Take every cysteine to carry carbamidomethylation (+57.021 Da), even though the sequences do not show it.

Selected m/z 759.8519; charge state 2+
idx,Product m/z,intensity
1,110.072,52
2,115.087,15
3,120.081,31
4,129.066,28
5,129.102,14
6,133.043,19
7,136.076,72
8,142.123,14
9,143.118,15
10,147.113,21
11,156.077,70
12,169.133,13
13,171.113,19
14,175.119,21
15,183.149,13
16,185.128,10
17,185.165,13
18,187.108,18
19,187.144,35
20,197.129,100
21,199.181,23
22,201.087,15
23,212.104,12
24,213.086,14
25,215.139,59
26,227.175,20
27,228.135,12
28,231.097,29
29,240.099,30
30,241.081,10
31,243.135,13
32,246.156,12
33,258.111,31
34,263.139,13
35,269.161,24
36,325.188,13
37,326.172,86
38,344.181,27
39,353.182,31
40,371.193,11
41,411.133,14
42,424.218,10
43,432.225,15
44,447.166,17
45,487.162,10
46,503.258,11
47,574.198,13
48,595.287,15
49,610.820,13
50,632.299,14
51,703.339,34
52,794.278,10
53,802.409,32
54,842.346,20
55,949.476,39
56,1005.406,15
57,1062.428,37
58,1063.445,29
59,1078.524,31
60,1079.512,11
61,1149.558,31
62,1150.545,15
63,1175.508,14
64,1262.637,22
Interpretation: ITEIGYSCYYIH 99%
Modifications: only the fixed ones; Formula: C70H99N15O21S; Theoretical neutral mass: 1517.6861 Da; Error: +2.1 ppm; Bonds covered: 9 of 11; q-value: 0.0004; Observed mass: 1517.689 Da; Peptide ends: one end was not made by the enzyme; Stretches of unproven order: I1-T2, S7-C8
Annotated peaks:
b2-H2O 197.129
b3-H2O 326.172
immonium Y 136.076
y1 156.077
b2 215.139
immonium H 110.072
y8 1062.428
a2 187.144
int. TE 231.097
b3 344.181
y2 269.161
y6 842.346
int. IG 171.113
immonium C(cam) 133.043
y3 432.225
int. IG-CO 143.118
y7 1005.406
y4 595.287
int. TE-H2O 213.086
int. YSC 411.133
y9 1175.508
int. YSCY 574.198
int. EI 243.135
int. CYY 487.162

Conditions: The digest was prepared with trypsin. Note that fragmentation was by HCD.